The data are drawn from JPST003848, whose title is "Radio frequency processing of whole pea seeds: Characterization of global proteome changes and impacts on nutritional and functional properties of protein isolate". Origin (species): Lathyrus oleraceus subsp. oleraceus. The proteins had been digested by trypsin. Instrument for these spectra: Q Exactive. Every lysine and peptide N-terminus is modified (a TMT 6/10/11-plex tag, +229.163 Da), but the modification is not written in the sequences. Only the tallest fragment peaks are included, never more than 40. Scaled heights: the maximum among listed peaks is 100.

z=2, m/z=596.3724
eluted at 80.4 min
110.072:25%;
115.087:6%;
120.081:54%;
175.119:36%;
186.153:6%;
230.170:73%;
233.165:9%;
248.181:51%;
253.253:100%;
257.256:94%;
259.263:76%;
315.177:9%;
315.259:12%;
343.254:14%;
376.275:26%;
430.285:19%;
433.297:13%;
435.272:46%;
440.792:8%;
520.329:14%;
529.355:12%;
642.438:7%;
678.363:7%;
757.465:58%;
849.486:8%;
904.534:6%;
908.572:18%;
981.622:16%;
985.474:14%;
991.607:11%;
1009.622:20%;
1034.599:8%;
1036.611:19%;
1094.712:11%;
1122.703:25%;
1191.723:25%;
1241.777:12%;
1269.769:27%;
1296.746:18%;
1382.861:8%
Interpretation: LSVLDFLR (99%)
Molecular formula: C53[13C]4H95N12[15N]O14; Theoretical neutral mass: 1190.7226 Da; Explained intensity: 36%; Bond coverage: 7 of 7; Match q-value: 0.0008; Observed mass: 1190.730 Da
Peak annotations: 120.081 is imm F, 175.119 is y1, 230.170 is tag ion, 315.259 is a1, 343.254 is b1, 430.285 is b2, 435.272 is y3, 529.355 is b3, 642.438 is b4, 757.465 is b5, 849.486 is y7, 904.534 is b6, 1191.723 is p